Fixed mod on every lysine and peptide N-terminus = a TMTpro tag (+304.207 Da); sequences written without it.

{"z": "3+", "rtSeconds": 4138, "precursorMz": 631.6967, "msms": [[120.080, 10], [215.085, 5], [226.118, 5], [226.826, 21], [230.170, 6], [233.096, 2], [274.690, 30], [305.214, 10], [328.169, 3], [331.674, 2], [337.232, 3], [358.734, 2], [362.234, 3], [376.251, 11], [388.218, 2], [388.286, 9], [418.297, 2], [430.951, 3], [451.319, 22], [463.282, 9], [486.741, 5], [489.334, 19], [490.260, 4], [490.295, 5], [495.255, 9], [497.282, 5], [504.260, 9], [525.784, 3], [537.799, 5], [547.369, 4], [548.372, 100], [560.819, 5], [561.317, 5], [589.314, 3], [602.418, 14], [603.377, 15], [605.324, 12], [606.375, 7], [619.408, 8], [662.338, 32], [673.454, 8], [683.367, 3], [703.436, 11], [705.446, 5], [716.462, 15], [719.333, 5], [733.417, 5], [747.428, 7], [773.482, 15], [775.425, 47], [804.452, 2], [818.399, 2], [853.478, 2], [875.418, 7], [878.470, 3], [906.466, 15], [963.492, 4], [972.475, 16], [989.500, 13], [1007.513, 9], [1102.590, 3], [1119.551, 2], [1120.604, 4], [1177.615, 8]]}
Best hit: ANN[+0.9840]GLMTLGPAPK 98%
Mods: deamidation on N3; Precursor mass error: -0.2 ppm; Intensity explained: 60%; Bonds covered: 12 of 12; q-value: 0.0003; Measured neutral mass: 1892.068 Da; Order not fixed by the main ion series: none
Matched peaks: {"451.319": "y1", "548.372": "y2", "274.690": "y2^2+", "619.408": "y3", "716.462": "y4", "358.734": "y4^2+", "773.482": "y5", "376.251": "b1", "490.295": "b2", "605.324": "b3", "662.338": "b4", "775.425": "b5", "906.466": "b6", "1007.513": "b7", "1120.604": "b8", "1177.615": "b9", "989.500": "b7-H2O", "1102.590": "b8-H2O", "747.428": "a5", "878.470": "a6", "215.085": "internal MT-H2O", "226.118": "internal GPA", "233.096": "internal MT", "305.214": "cleaved tag"}

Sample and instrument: Digestion was done with trypsin. MS instrument: Orbitrap Fusion Lumos.